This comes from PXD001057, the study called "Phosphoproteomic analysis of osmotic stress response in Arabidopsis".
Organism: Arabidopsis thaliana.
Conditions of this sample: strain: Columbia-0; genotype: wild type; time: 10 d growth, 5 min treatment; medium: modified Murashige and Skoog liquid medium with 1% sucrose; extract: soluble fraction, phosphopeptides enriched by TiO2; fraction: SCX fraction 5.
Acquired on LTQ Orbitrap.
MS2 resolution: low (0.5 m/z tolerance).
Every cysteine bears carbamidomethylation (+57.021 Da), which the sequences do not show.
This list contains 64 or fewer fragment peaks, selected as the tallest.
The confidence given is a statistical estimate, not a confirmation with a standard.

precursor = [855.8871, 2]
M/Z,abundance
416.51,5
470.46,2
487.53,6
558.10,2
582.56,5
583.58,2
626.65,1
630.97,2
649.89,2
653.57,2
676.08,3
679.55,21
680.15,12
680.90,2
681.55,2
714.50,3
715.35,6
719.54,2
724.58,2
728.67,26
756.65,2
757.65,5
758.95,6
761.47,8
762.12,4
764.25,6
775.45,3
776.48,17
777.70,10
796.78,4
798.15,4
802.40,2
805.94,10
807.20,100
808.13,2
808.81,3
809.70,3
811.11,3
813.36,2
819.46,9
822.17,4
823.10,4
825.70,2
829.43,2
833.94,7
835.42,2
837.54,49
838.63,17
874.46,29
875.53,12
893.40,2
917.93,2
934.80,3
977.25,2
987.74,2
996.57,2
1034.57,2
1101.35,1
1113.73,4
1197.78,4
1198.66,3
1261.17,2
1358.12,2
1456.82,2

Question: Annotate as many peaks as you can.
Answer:
- 416.51: y4
- 874.46: y8
- 987.74: y9
- 728.67: y14++
- 837.54: b9
- 679.55: y7-H3PO4
- 776.48: y8-H3PO4
- 819.46: b9-H2O
- 1197.78: b13-H3PO4
- 680.15: y13++ or y6
- 807.20: prec-H3PO4++
- 838.63: b9 M+1
- 875.53: y8 M+1
- 1198.66: b13-H3PO4 M+1

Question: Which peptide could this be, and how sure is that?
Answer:
1) SPAPPCGGLPPPS(ph)PSGR	probable
2) SPAPPCGGLPPPSPS(ph)GR	outside chance

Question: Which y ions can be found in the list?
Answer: y4, y8, y9 and y14.